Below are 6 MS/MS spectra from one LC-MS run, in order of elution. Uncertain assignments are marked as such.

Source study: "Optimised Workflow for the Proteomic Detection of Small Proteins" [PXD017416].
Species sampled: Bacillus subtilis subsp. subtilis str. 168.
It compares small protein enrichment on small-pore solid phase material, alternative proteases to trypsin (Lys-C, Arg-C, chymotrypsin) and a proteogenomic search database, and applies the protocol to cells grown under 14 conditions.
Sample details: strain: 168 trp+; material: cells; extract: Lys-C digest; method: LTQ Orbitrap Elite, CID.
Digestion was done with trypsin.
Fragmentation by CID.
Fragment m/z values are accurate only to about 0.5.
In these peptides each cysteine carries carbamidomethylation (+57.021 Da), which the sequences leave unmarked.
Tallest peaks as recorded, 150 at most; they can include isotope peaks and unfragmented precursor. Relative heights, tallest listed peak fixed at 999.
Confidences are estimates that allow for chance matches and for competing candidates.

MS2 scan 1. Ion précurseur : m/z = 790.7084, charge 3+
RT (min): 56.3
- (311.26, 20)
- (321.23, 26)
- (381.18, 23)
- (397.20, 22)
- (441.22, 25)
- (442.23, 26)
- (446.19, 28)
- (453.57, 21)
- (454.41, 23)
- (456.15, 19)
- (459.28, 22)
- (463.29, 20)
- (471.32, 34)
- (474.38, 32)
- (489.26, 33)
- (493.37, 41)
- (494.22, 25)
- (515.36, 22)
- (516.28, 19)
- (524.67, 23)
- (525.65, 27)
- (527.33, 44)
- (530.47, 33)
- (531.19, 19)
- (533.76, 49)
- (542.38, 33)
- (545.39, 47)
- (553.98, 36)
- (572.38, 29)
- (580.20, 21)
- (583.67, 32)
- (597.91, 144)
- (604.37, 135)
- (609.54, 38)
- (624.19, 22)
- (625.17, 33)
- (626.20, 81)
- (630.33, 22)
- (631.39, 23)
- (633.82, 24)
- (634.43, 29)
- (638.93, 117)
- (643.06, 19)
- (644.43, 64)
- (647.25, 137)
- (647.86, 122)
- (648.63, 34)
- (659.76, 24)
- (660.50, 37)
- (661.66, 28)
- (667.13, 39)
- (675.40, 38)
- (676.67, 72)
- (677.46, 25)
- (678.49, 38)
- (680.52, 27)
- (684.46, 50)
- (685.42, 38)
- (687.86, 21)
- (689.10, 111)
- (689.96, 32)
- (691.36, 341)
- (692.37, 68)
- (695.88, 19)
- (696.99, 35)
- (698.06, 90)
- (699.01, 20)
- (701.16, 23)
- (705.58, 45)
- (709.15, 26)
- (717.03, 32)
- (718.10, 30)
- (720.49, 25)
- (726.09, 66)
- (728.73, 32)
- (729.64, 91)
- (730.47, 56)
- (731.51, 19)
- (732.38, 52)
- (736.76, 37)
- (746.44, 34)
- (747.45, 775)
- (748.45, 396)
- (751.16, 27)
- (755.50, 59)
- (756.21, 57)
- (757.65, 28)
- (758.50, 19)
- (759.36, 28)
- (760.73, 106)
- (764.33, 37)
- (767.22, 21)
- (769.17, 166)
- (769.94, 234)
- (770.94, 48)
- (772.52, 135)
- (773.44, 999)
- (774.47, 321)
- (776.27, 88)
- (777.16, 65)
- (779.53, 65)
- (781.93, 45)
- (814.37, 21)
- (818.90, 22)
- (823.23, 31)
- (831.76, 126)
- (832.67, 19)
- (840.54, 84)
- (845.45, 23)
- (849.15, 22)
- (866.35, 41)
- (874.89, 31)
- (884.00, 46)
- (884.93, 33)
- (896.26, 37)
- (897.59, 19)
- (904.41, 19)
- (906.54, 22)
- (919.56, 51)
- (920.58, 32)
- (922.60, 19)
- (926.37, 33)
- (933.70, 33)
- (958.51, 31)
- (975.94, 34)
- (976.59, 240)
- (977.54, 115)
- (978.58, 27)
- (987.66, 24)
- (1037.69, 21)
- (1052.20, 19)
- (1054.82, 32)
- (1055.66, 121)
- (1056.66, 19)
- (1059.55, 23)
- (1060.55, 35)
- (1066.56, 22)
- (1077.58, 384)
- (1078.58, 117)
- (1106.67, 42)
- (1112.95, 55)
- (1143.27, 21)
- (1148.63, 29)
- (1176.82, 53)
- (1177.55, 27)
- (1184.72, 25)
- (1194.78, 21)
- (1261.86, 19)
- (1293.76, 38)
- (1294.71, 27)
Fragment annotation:
604.37  y5
691.36  y6
919.56  y8
976.59  y9
1077.58  y10
906.54  b7
1066.56  b8
597.91  b9^2+
1293.76  b10
647.25  b10^2+
698.06  b11^2+
772.52  y7-H2O
773.44  y7-NH3
689.10  b11-H2O^2+
692.37  y6 iso1
774.47  y7-NH3 iso1
920.58  y8 iso1
977.54  y9 iso1
1078.58  y10 iso1
1294.71  b10 iso1
Rank 1: (+43.01)-KYKPNMTCQVTGEVSDDNLK
ID confidence: 40%
Other contenders: K(+43.01)YKPNMTCQVTGEVSDDNLK (30%); KYK(+43.01)PNMTCQVTGEVSDDNLK (5%); none of these (25%)
Precursor neutral mass: 2369.103 Da

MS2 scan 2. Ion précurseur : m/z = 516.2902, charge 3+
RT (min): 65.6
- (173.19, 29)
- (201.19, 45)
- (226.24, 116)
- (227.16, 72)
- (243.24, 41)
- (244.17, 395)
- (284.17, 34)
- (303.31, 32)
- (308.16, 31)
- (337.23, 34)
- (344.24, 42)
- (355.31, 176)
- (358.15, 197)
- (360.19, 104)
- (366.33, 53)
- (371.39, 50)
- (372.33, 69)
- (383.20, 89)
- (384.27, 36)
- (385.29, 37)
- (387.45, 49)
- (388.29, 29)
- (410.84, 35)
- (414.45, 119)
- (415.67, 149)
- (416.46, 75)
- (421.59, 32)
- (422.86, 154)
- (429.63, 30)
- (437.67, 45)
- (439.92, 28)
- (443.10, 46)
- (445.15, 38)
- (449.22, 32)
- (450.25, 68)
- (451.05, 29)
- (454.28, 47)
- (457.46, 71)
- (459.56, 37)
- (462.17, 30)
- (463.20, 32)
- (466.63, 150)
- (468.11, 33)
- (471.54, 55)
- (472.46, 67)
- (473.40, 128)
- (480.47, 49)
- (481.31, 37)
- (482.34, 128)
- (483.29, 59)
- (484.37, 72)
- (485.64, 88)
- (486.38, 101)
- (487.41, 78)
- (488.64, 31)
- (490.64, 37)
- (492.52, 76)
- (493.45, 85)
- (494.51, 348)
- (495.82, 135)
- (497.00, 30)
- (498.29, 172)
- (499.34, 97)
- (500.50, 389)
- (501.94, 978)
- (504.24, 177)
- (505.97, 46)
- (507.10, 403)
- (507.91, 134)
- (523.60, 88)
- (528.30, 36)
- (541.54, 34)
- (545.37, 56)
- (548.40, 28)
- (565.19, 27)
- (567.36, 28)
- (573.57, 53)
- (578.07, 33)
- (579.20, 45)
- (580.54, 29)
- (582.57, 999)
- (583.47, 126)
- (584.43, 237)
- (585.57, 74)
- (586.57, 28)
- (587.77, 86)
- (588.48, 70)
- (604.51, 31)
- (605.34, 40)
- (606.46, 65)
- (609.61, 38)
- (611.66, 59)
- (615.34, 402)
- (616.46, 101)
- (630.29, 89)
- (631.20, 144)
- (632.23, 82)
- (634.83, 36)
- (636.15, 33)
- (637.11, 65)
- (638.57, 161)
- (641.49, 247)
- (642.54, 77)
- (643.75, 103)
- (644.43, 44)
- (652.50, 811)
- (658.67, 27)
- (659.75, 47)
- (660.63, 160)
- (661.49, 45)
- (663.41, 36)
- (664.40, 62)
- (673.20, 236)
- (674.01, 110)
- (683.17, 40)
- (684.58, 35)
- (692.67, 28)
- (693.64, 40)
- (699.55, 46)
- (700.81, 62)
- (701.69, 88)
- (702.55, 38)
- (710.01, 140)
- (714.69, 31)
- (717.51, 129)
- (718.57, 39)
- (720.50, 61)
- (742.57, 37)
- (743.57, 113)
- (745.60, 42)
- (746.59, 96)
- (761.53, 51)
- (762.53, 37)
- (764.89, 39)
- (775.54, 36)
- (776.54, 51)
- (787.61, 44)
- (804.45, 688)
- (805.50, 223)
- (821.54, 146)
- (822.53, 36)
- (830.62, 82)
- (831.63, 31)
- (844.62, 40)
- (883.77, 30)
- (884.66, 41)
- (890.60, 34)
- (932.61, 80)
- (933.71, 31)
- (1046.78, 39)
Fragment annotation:
244.17  y2
615.34  y5
743.57  y6
482.34  y8^2+
584.43  b5
641.49  b6
804.45  b7
932.61  b8
523.60  b9^2+
587.77  b10^2+
652.50  b11^2+
473.40  y8-H2O^2+
585.57  b5 iso1
616.46  y5 iso1
642.54  b6 iso1
805.50  b7 iso1
933.71  b8 iso1
Rank 1: (+43.01)-TIRGLGYKLEEPK
ID confidence: 80%
Other contenders: none of these (20%)
Precursor neutral mass: 1545.849 Da

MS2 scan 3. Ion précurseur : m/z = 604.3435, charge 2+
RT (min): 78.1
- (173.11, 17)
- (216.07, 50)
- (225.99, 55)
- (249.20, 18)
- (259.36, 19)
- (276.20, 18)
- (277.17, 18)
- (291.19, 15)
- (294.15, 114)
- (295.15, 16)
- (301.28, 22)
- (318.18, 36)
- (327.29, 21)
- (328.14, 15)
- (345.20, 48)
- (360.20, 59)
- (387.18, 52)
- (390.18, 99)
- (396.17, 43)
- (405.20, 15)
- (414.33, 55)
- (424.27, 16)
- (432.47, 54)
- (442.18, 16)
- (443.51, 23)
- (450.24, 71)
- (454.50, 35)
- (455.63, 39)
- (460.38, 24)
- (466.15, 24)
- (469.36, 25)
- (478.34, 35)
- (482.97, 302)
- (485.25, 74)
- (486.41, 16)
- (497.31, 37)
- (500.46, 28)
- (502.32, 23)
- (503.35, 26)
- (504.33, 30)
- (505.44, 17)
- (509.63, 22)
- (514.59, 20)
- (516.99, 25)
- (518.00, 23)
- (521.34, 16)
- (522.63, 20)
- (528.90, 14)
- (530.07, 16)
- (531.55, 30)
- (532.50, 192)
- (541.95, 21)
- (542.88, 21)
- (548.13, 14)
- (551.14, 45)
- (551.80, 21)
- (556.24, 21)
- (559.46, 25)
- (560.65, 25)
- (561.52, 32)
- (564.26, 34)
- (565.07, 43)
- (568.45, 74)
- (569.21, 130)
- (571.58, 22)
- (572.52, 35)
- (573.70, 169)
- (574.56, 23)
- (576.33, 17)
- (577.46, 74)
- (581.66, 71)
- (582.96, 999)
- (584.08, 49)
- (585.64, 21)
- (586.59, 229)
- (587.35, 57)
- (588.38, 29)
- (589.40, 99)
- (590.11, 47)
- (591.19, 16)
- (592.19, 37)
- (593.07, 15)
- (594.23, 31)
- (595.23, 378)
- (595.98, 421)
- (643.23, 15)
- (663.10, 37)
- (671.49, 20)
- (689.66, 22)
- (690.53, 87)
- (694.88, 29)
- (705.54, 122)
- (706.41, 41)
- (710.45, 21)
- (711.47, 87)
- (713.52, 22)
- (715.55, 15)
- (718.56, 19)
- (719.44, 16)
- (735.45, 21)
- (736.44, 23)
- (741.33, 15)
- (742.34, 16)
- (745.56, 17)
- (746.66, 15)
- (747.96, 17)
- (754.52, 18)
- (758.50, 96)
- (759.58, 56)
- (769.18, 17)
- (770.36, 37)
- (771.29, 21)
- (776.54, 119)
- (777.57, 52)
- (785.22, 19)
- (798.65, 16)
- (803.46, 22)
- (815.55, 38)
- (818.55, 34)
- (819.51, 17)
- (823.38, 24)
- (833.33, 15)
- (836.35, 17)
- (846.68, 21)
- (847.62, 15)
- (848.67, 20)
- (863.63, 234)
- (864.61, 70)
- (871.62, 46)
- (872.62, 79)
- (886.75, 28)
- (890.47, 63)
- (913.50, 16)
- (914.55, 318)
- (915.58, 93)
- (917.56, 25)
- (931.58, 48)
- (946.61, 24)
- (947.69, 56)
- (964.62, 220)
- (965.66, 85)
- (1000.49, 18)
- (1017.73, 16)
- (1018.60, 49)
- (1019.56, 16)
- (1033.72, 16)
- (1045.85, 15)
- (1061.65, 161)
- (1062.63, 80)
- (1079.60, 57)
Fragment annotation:
294.15  y2
450.24  y4
705.54  y6
776.54  y7
863.63  y8
964.62  y9
482.97  y9^2+
532.50  y10^2+
345.20  b3
503.35  b5
758.50  b7
815.55  b8
914.55  b9
1061.65  b10
589.40  y5-NH3
946.61  y9-H2O
327.29  b3-H2O
414.33  b4-H2O
485.25  b5-H2O
595.23  parent-H2O^2+
486.41  b5-H2O iso1
706.41  y6 iso1
777.57  y7 iso1
864.61  y8 iso1
915.58  b9 iso1
965.66  y9 iso1
1062.63  b10 iso1
Rank 1: (+43.01)-TVTSAVRGVFK
ID confidence: 85%
Other contenders: none of these (15%)
Error: +0.3 ppm
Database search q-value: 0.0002
Precursor neutral mass: 1206.672 Da
Residues whose order the peaks leave open: V6-R7

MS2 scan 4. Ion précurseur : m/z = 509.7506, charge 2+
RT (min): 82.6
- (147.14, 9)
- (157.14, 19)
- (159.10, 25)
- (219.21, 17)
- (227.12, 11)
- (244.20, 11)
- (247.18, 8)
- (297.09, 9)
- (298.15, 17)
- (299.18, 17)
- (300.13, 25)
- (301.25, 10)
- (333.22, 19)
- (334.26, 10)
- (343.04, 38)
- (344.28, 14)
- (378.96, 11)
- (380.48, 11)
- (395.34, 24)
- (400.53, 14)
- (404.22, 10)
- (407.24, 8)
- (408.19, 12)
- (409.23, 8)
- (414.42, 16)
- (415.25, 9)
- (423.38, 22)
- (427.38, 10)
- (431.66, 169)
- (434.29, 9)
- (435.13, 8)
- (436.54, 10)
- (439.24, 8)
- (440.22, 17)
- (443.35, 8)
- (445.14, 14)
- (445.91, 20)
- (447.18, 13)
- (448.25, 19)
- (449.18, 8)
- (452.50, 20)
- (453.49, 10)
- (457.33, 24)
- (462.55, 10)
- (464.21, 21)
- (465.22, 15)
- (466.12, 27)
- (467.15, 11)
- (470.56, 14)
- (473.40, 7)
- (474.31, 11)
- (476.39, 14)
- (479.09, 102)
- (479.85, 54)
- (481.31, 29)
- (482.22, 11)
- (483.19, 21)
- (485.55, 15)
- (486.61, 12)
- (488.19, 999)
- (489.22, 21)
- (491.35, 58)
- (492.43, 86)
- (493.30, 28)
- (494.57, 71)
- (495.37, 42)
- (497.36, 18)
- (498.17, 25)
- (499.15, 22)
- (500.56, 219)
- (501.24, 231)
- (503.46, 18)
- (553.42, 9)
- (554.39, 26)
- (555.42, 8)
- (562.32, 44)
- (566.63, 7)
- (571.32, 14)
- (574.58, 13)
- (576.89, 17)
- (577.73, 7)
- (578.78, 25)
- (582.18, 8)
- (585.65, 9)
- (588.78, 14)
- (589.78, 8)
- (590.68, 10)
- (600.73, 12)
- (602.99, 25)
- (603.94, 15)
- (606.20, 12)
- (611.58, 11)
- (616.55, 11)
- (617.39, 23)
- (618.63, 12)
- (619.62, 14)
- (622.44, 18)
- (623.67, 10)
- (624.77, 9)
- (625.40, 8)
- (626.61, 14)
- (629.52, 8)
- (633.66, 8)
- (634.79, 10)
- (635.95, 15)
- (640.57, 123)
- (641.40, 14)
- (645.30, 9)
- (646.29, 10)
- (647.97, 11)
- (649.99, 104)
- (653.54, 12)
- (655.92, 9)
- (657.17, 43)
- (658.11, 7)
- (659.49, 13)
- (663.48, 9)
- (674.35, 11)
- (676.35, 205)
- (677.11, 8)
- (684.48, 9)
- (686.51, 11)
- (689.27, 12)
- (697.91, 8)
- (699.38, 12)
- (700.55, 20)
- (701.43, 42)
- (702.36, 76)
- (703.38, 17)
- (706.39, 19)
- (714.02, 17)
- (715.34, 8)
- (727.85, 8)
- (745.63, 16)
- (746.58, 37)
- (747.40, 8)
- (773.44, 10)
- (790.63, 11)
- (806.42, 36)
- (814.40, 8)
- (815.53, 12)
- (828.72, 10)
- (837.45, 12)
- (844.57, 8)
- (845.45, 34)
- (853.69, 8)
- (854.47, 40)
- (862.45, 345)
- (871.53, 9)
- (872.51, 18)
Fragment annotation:
562.32  y5
676.35  y6
862.45  y7
431.66  y7^2+
457.33  b3
845.45  y7-NH3
554.39  b4-NH3
854.47  b7-H2O
500.56  parent-H2O^2+
159.10  immonium W
555.42  b4-NH3 iso1
Rank 1: (+43.01)-LWNNDSVK
ID confidence: 90%
Other contenders: n/a
Error: -1.3 ppm
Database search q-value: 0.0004
Precursor neutral mass: 1017.487 Da
Residues whose order the peaks leave open: N4-K8

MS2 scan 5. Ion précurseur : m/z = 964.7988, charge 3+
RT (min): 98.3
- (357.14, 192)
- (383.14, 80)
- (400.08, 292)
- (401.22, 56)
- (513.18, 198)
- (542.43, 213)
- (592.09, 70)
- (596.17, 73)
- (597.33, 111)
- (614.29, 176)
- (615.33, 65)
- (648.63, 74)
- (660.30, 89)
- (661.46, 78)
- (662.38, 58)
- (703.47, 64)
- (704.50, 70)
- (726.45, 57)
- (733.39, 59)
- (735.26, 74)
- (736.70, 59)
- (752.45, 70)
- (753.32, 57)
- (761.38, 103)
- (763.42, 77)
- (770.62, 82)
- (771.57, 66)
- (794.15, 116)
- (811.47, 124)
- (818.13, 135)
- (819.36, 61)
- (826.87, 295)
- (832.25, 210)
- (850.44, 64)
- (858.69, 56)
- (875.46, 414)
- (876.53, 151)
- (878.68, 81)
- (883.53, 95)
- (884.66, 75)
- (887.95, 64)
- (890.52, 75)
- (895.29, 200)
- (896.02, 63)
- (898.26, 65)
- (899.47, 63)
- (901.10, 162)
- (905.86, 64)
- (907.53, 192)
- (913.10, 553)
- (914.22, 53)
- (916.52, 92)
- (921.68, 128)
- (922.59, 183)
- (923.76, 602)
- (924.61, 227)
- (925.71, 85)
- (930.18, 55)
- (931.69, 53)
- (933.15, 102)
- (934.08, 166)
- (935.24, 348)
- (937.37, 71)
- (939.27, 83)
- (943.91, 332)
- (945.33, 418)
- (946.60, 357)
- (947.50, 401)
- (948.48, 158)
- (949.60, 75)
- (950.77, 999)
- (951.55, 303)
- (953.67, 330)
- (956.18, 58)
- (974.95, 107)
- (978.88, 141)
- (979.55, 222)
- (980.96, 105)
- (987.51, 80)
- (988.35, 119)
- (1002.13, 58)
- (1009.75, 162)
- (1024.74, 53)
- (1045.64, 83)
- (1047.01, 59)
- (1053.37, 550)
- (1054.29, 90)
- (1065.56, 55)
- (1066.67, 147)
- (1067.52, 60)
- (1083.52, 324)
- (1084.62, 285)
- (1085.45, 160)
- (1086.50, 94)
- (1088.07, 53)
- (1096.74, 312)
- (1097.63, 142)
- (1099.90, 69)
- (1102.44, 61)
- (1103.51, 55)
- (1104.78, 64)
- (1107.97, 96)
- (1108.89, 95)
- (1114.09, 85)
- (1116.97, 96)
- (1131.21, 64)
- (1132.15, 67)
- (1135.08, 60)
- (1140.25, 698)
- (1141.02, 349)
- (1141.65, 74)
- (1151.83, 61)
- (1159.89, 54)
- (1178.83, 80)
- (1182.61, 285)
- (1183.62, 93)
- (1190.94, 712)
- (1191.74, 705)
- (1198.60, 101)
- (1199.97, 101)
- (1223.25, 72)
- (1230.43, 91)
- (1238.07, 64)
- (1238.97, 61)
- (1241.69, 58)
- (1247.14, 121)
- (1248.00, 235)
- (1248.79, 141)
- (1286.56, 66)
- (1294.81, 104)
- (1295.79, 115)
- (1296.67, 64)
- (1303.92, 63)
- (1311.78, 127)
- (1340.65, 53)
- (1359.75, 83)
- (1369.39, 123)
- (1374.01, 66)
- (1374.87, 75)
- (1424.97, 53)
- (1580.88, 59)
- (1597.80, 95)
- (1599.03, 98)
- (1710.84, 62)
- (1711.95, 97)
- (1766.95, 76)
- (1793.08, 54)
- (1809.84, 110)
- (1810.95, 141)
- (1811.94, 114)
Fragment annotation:
660.30  y6
761.38  y7
875.46  y8
946.60  y9
1083.52  y10
542.43  y10^2+
1182.61  y11
1295.79  y12
895.29  y16^2+
923.76  y17^2+
987.51  y18^2+
1053.37  y19^2+
1096.74  y20^2+
1140.25  y21^2+
1190.94  y22^2+
1247.14  y23^2+
1311.78  y24^2+
913.10  y25^3+
400.08  b3
513.18  b4
614.29  b5
1241.69  b11
1597.80  b14
1710.84  b15
1809.84  b16
1009.75  b18^2+
1066.67  b19^2+
1116.97  b20^2+
1230.43  b22^2+
1294.81  b23^2+
1065.56  y10-H2O
383.14  b3-NH3
597.33  b5-NH3 or y16^3+
401.22  b3 iso1
615.33  b5 iso1
876.53  y8 iso1
1183.62  y11 iso1
1296.67  y12 iso1
1810.95  b16 iso1
Rank 1: (+43.01)-LNELTSSMQGHQVEIVHANTPEESAK
ID confidence: 85%
Other contenders: none of these (15%)
Error: +0.9 ppm
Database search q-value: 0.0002
Precursor neutral mass: 2891.375 Da
Residues whose order the peaks leave open: Q12-E14, P21-E22, S24-K26

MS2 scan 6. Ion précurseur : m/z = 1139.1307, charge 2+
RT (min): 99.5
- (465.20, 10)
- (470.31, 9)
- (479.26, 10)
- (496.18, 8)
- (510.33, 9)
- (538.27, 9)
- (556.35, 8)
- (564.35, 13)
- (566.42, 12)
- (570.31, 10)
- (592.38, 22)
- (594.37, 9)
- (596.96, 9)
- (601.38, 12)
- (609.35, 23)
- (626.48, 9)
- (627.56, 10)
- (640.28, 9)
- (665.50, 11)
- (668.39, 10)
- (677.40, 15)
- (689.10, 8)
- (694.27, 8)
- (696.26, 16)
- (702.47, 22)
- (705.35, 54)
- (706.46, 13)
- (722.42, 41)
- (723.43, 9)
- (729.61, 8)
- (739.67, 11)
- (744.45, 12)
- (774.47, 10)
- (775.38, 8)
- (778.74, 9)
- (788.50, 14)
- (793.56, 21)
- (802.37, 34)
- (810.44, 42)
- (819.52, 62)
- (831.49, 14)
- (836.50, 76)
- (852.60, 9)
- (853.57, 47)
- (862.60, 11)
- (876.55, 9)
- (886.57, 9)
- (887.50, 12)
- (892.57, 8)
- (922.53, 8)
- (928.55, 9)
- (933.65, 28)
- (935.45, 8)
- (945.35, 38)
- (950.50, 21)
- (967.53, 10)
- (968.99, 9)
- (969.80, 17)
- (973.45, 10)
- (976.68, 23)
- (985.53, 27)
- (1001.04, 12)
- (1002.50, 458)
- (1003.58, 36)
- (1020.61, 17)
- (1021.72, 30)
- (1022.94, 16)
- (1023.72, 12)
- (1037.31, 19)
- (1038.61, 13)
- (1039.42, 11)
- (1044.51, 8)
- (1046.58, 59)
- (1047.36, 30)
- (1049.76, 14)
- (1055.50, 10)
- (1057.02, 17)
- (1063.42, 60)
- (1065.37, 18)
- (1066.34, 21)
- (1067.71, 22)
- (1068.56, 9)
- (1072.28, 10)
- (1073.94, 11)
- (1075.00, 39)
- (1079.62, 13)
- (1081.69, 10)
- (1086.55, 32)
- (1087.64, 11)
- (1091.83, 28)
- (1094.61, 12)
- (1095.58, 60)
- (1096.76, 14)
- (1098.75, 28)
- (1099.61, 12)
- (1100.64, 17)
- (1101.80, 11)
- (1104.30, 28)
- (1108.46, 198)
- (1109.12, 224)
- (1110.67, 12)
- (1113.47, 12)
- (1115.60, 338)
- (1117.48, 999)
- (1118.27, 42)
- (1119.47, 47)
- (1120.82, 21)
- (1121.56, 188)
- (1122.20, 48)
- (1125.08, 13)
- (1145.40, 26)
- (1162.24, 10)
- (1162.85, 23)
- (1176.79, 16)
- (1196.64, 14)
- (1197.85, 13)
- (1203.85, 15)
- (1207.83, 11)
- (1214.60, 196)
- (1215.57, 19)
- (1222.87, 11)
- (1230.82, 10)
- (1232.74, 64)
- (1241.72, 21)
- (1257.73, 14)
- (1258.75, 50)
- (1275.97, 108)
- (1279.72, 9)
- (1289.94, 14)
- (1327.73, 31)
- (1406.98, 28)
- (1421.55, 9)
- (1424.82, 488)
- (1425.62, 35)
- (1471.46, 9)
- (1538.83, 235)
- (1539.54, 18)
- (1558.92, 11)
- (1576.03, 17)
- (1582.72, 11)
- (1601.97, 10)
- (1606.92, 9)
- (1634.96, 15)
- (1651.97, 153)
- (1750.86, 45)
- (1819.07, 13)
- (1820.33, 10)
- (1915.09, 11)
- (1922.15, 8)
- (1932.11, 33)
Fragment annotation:
702.47  y6
945.35  y8
1002.50  y9
1115.60  y10
1214.60  y11
1327.73  y12
1424.82  y13
1538.83  y14
1651.97  y15
1750.86  y16
853.57  b8
950.50  b9
1162.85  b11
1275.97  b12
1932.11  b18
985.53  y9-NH3
609.35  b6-NH3
722.42  b7-NH3
836.50  b8-NH3
933.65  b9-NH3
1046.58  b10-NH3
1258.75  b12-NH3
723.43  b7-NH3 iso1
1003.58  y9 iso1
1215.57  y11 iso1
Rank 1: LAGNK(+43.01)VLNPIVIGNENEIQAK
ID confidence: 50%
Other contenders: (+43.01)-LAGNKVLNPIVIGNENEIQAK (35%); none of these (15%)
Precursor neutral mass: 2276.247 Da